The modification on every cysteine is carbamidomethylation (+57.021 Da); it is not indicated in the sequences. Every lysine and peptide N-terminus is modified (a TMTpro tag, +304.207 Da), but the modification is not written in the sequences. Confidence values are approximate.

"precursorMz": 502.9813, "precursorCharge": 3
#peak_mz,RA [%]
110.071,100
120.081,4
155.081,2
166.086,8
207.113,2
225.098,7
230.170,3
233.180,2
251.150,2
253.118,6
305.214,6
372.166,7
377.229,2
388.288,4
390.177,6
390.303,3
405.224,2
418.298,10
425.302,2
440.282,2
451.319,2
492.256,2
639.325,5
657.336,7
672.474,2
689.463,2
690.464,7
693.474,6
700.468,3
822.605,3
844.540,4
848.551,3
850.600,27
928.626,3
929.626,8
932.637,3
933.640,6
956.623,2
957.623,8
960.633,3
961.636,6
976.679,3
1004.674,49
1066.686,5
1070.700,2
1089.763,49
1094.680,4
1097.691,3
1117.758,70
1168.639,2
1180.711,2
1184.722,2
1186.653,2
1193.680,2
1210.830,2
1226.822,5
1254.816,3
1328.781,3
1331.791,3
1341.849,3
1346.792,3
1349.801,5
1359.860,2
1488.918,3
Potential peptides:
* IKPGLHSF, firm
Modifications: only the fixed ones
Elemental formula: C59[13C]14H117N13[15N]4O16
Error: +0.4 ppm
Bonds covered: 6 of 7
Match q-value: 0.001
Peptide ends: one end was not made by the enzyme
Peaks accounted for:
166.086: y1
253.118: y2
390.177: y3
657.336: y6
418.298: b1
850.600: b2
1004.674: b4
1117.758: b5
1254.816: b6
1341.849: b7
372.166: y3-H2O
639.325: y6-H2O
390.303: a1
822.605: a2
976.679: a4
1089.763: a5
1226.822: a6
155.081: internal PG
225.098: internal HS
251.150: internal LH
405.224: internal PGLH
492.256: internal PGLHS
700.468: internal KPGL
110.071: imm H
120.081: imm F
305.214: tag ion

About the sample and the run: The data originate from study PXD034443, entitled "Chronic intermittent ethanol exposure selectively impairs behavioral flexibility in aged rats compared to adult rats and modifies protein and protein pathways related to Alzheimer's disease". Biological source: Rattus norvegicus. The protein sample was treated with trypsin for digestion. The instrument was Q Exactive HF.